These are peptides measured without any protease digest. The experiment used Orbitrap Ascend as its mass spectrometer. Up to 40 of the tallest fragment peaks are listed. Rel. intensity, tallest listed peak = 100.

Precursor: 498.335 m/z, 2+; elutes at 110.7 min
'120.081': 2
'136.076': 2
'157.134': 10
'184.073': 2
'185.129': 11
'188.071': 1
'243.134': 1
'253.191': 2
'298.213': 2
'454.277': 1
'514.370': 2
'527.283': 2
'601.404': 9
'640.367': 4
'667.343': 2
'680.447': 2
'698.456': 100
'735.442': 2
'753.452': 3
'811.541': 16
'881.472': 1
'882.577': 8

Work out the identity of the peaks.
157.134,a2
185.129,b2
298.213,b3
454.277,int. PSLR
514.370,y4
601.404,y5
680.447,y6-H2O
698.456,y6
811.541,y7
882.577,y8

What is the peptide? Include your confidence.
IALPSLRIL (prob. 0.99)

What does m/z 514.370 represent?
mz=514.370; ion=y4; description=the last 4 residues (LRIL), charge 1+

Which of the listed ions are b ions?
b2 and b3.